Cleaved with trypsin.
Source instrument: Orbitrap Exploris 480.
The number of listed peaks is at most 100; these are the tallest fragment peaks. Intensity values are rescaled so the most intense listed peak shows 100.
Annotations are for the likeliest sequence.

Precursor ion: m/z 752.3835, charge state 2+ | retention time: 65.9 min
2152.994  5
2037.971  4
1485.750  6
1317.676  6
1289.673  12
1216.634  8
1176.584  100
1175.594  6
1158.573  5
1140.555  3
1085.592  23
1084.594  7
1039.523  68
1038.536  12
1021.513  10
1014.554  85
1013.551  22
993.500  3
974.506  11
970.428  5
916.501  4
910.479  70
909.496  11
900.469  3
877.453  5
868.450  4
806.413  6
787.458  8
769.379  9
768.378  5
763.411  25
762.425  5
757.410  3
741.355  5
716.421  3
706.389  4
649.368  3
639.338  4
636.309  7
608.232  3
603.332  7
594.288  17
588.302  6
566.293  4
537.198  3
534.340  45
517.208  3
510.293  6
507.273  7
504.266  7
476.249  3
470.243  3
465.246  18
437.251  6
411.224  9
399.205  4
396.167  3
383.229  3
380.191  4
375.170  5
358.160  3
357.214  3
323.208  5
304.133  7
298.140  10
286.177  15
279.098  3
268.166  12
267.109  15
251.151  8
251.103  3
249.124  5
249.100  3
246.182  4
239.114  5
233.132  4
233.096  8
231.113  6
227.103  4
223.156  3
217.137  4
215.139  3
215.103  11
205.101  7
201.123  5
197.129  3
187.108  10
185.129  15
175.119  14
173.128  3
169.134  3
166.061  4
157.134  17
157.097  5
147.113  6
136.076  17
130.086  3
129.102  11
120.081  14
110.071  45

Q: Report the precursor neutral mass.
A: Mass (neutral) 1502.752 Da, computed as (m/z − 1.00728) × 2.

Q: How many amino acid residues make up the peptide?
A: Its length is 13 residues.

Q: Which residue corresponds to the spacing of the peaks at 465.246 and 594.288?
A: Peak-to-peak difference 129.042; matches glutamate (E), residue mass 129.043.

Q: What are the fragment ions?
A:
110.071 imm(H)
120.081 imm(F)
175.119 y1
187.108 a2
215.103 b2
223.156 internal-IH-CO
239.114 internal-HE-CO
249.100 internal-HE-H2O
251.151 internal-IH
267.109 internal-HE
380.191 internal-IHE
437.251 a4
465.246 b4
534.340 y4
566.293 a5
594.288 b5
741.355 b6
763.411 y7
910.479 y8
970.428 b9
1021.513 y9-H2O
1039.523 y9
1158.573 y10-H2O
1176.584 y10
1289.673 y11

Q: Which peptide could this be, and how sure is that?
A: DVIHEFDGGFIVR
Match confidence: 98%

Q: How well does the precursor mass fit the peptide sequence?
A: The m/z calculates to 752.3832, so the error is +0.4 ppm.

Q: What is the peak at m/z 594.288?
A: The signal at m/z 594.288 corresponds to b5, namely the first 5 residues (DVIHE), charge 1+.

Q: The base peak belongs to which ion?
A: The peak at m/z 1176.584 belongs to y10, i.e. the last 10 residues (HEFDGGFIVR), charge 1+.

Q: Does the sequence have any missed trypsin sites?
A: It has none.